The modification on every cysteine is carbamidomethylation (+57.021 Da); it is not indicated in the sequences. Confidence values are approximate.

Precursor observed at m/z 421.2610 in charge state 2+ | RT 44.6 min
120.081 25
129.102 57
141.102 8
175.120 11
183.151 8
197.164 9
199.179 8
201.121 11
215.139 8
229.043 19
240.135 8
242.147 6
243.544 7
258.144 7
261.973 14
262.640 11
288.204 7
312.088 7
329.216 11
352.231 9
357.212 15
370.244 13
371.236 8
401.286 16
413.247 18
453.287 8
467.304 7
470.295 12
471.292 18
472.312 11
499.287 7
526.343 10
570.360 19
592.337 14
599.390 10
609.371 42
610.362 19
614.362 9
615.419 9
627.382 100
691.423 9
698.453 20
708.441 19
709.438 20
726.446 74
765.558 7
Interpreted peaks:
215.139	y2
370.244	b3
471.292	b4
570.360	b5
627.382	b6
726.446	b7
240.135	b2-NH3
352.231	b3-H2O
609.371	b6-H2O
708.441	b7-H2O
599.390	a6
698.453	a7
201.121	internal TV
258.144	internal TVG
357.212	internal TVGV
Leading candidate: KQLTVGVP
Probability correct: 0.99
Molecular formula: C38H68N10O11
Theoretical neutral mass: 840.5069 Da
Intensity explained: 49%
Bonds covered: 5 of 7
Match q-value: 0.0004
Protein: NAD(P) transhydrogenase, mitochondrial (NNT, Q13423)
Protein's organism: Homo sapiens

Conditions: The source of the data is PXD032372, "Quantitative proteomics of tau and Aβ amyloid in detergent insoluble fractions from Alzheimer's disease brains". Sample source (organism): Homo sapiens. The peptides come from proteins digested with Lys-N. The mass spectrometer used was Orbitrap Eclipse, with HCD as the fragmentation method.